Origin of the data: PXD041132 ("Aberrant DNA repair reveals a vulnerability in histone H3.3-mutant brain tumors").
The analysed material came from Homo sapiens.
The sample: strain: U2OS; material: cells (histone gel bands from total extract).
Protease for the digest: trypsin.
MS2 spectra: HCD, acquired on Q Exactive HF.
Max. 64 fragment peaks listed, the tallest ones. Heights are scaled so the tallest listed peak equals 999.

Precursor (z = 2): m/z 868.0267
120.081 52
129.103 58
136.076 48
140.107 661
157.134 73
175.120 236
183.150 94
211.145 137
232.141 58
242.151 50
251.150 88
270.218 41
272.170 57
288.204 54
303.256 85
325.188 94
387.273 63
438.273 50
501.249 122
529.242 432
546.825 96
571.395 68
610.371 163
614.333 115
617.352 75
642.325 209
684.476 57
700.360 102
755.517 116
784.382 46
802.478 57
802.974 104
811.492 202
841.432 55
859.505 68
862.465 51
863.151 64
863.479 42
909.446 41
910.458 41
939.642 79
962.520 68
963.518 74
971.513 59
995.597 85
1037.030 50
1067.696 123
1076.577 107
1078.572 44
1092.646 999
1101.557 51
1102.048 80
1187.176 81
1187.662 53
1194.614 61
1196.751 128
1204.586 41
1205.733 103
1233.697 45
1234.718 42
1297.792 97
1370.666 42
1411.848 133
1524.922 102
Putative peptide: IPLNTEQK[Propionyl]ALK[Propionyl]VLR
Confidence: 0.90
Mods: propionylation on K8 and propionylation on K11; Theoretical neutral mass: 1734.0404 Da; Precursor mass error: -0.9 ppm; Explained intensity: 29%; Bond coverage: 13 of 13; Protein match: Nuclear pore complex protein Nup85 (NUP85, Q9BW27); Residues: 442-455; Order not shown by the fragments: none
What each peak is:
120.081 52 ?
129.103 58 ?
136.076 48 ?
140.107 661 ?
157.134 73 ?
175.120 236 y1+
183.150 94 a2+
211.145 137 b2+
232.141 58 ?
242.151 50 ?
251.150 88 ?
270.218 41 ?
272.170 57 ?
288.204 54 y2+
303.256 85 ?
325.188 94 internal-PLN
387.273 63 y3+
438.273 50 b4+
501.249 122 ?
529.242 432 ?
546.825 96 ?
571.395 68 y4+
610.371 163 ?
614.333 115 ?
617.352 75 ?
642.325 209 ?
684.476 57 y5+
700.360 102 ?
755.517 116 y6+
784.382 46 ?
802.478 57 y13-H2O++
802.974 104 y13-NH3++
811.492 202 y13++
841.432 55 ?
859.505 68 ?
862.465 51 ?
863.151 64 ?
863.479 42 ?
909.446 41 ?
910.458 41 ?
939.642 79 y7+
962.520 68 ?
963.518 74 b8-NH3+
971.513 59 ?
995.597 85 ?
1037.030 50 ?
1067.696 123 y8+
1076.577 107 ?
1078.572 44 ?
1092.646 999 ?
1101.557 51 ?
1102.048 80 ?
1187.176 81 ?
1187.662 53 ?
1194.614 61 ?
1196.751 128 y9+
1204.586 41 ?
1205.733 103 ?
1233.697 45 ?
1234.718 42 ?
1297.792 97 y10+
1370.666 42 ?
1411.848 133 y11+
1524.922 102 y12+